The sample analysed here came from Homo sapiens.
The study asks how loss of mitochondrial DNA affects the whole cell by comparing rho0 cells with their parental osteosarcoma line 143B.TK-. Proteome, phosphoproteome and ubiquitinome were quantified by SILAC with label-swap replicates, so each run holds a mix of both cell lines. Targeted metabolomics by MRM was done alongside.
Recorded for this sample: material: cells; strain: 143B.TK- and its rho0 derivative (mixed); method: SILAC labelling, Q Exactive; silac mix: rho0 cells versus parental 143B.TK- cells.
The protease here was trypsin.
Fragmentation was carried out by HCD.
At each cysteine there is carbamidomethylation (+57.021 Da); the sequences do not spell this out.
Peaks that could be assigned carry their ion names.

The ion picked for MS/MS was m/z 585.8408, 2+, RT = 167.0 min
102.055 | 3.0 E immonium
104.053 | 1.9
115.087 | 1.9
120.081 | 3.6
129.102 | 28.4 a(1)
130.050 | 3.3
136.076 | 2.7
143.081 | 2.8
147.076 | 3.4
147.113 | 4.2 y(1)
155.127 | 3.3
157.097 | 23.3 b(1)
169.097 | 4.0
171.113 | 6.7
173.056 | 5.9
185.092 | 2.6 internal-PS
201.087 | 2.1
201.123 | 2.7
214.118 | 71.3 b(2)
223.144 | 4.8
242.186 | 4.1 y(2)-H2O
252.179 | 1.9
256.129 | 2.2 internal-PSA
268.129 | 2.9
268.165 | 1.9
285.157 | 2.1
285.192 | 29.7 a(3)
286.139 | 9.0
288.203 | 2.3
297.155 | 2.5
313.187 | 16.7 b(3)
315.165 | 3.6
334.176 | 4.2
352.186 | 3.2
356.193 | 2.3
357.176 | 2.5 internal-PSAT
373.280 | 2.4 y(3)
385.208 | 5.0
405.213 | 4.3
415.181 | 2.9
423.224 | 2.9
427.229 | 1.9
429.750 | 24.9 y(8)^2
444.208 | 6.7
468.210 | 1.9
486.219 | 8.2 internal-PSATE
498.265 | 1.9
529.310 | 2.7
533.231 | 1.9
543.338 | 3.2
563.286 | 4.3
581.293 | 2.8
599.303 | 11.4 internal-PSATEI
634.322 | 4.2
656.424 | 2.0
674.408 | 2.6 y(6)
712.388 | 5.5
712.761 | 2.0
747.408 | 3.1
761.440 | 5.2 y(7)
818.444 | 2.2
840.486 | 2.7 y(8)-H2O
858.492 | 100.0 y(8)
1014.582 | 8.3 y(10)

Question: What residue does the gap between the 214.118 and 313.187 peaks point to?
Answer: The peaks are 99.069 apart, matching valine (V) with residue mass 99.068.

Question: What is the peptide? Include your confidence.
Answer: (carb)-IGVPSATEIIK (0.99)

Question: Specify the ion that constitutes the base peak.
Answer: Ion: y(8). m/z: 858.492. Corresponds to the last 8 residues (PSATEIIK), charge 1+.